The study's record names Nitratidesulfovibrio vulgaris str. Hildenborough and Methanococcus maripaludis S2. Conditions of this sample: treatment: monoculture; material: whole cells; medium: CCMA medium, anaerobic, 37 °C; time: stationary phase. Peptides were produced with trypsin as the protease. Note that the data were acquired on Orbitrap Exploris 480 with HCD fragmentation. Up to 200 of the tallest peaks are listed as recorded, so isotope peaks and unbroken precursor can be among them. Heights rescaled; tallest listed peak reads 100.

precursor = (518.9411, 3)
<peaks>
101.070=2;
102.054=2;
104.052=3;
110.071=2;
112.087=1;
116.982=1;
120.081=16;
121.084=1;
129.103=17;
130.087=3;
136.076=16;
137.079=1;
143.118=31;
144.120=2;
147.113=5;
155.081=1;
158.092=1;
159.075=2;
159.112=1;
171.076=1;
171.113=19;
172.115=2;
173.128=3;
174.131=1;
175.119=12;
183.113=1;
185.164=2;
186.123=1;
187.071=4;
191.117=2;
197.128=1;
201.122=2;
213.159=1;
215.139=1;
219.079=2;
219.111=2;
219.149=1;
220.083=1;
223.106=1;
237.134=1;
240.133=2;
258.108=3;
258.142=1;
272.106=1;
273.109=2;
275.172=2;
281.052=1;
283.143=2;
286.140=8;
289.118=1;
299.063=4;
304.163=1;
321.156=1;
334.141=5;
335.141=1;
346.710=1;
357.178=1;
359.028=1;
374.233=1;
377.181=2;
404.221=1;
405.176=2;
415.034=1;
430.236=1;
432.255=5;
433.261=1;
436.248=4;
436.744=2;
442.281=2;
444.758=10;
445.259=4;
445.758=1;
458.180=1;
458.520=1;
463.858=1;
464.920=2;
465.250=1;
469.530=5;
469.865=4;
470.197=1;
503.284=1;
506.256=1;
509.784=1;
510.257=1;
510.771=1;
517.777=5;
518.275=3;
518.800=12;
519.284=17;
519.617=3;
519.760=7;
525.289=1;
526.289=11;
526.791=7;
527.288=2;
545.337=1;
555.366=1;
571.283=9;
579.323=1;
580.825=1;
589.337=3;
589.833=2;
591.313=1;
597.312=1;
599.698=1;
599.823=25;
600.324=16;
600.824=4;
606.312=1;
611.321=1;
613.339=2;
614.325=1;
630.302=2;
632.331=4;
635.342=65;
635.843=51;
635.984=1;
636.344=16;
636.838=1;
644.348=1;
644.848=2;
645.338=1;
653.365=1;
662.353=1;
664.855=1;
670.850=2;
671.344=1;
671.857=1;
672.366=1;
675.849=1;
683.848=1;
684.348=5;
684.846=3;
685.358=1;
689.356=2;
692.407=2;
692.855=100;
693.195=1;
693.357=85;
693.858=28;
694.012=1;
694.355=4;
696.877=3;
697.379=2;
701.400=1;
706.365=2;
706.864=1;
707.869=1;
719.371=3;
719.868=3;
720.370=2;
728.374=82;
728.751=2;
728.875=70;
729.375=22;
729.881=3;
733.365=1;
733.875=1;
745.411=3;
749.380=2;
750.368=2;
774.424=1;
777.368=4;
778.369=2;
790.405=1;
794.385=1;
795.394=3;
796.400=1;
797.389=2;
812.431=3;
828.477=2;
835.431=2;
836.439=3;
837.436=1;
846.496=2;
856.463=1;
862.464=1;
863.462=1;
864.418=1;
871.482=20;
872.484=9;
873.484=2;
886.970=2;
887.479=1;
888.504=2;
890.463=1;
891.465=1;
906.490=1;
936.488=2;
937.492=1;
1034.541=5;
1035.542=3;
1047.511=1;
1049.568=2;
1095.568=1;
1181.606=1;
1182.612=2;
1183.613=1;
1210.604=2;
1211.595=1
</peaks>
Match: VADAFYPRPVTYR, 98%
PTMs: none; Precursor mass error: +1.5 ppm; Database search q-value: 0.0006; From protein: Phosphoenolpyruvate synthase (ppsA, Q6LY97); Protein's organism: Methanococcus maripaludis
Matched peaks:
- 175.119: y1
- 888.504: y7
- 444.758: y7++
- 526.289: y8++
- 599.823: y9++
- 692.855: y11++
- 728.374: y12++
- 171.113: b2
- 286.140: b3
- 357.178: b4
- 158.092: y1-NH3
- 321.156: y2-NH3
- 774.424: y6-NH3
- 871.482: y7-NH3
- 436.248: y7-NH3++
- 1034.541: y8-NH3
- 1181.606: y9-NH3
- 591.313: y9-NH3++
- 683.848: y11-H2O++
- 684.348: y11-NH3++
- 719.371: y12-H2O++
- 143.118: a2
- 159.075: int(AD-CO)
- 173.128: int(VT-CO)
- 183.113: int(VT-H2O)
- 187.071: int(AD)
- 191.117: int(AF-CO)
- 197.128: int(PV)
- 201.122: int(VT)
- 219.111: int(AF)
- 258.108: int(ADA)
- 334.141: int(DAF)
- 405.176: int(ADAF)
- 112.087: imm(R-NH3)
- 120.081: imm(F)
- 136.076: imm(Y)
- 121.084: imm(F) M+1
- 137.079: imm(Y) M+1
- 144.120: a2 M+1
- 172.115: b2 M+1
- 335.141: int(DAF) M+1
- 445.259: y7++ M+1
- 445.758: y7++ M+2
- 526.791: y8++ M+1
- 527.288: y8++ M+2
- 600.324: y9++ M+1
- 600.824: y9++ M+2
- 684.846: y11-NH3++ M+1
- 693.357: y11++ M+1
- 693.858: y11++ M+2
- 694.355: y11++ M+3
- 719.868: y12-H2O++ M+1
- 720.370: y12-H2O++ M+2
- 728.875: y12++ M+1
- 729.375: y12++ M+2
- 729.881: y12++ M+3
- 872.484: y7-NH3 M+1
- 873.484: y7-NH3 M+2
- 1035.542: y8-NH3 M+1